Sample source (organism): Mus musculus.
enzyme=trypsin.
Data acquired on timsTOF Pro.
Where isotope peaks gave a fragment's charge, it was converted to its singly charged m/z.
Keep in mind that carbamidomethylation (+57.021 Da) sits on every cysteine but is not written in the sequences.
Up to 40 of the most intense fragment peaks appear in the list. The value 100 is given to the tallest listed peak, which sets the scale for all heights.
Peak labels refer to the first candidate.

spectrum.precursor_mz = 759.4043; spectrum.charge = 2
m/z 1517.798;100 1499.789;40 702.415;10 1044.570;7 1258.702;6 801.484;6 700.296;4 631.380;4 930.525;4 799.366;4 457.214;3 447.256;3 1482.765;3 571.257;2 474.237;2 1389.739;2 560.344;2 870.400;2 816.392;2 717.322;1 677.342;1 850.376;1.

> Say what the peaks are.
y5 447.256
y6 560.344
y7 631.380
y8 702.415
y9 801.484
y10 930.525
y11 1044.570
y12 1258.702
y13 1389.739
b3 474.237
b5 717.322
b6 816.392
b3-NH3 457.214
b4-NH3 571.257
b5-NH3 700.296
b6-NH3 799.366
b7-NH3 870.400
b13-H2O++ 677.342
precursor 1517.798

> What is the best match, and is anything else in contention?
QMK[+86.0368]NEVAALTAAGK
How sure: very likely, 90%

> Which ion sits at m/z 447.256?
The m/z 447.256 peak is y5, meaning the last 5 residues (TAAGK), charge 1+.

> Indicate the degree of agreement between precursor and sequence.
With a calculated m/z of 759.4032, the error comes to +1.4 ppm.

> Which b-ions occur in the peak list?
b3, b5 and b6.

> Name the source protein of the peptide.
ATP synthase F(1) complex subunit gamma, mitochondrial (Atp5f1c, Q91VR2), residues 113 to 126.